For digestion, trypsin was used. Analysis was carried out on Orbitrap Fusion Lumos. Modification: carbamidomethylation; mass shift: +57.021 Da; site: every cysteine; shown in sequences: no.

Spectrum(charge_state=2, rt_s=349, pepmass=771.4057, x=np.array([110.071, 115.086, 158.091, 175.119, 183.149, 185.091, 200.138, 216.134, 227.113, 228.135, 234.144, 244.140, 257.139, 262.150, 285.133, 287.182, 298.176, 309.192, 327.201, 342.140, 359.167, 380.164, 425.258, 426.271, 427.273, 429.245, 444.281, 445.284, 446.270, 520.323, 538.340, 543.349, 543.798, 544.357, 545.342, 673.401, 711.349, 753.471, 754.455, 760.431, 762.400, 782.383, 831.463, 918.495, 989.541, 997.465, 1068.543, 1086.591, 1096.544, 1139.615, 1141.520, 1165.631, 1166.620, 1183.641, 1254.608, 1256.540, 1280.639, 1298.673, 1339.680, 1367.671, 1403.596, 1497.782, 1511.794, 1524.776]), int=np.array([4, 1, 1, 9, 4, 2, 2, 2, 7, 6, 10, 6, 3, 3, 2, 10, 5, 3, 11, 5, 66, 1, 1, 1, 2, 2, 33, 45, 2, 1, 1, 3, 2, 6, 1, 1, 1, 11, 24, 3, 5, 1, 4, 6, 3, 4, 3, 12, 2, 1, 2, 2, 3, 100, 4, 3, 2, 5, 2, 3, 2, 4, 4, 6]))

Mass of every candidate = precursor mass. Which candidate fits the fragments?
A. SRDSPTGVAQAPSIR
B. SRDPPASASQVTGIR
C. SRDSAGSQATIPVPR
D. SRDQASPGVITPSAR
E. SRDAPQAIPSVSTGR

B
b and y ions with a match: 7 for A, 20 for B, 7 for C, 6 for D and 6 for E.

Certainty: very strong
Peak identities: y12 = 1183.641, b3 = 359.167, y11 = 1086.591, y1 = 175.119, b2-NH3 = 227.113, y9 = 918.495, internal QV = 228.135, b2 = 244.140, y13 = 1298.673, b3-NH3 = 342.140, prec-H2O(2+) = 762.400, b13 = 1254.608, b10 = 997.465, y8 = 831.463, a11 = 1068.543, y10 = 989.541, y12-NH3 = 1166.620, b14 = 1367.671, y7 = 760.431, y13-H2O = 1280.639, b11 = 1096.544, y11(2+) = 543.798, y12-H2O = 1165.631, internal QV-CO = 200.138, y4-NH3 = 429.245, y4 = 446.270, b7 = 711.349, y6 = 673.401, y1-NH3 = 158.091, b8 = 782.383, y5 = 545.342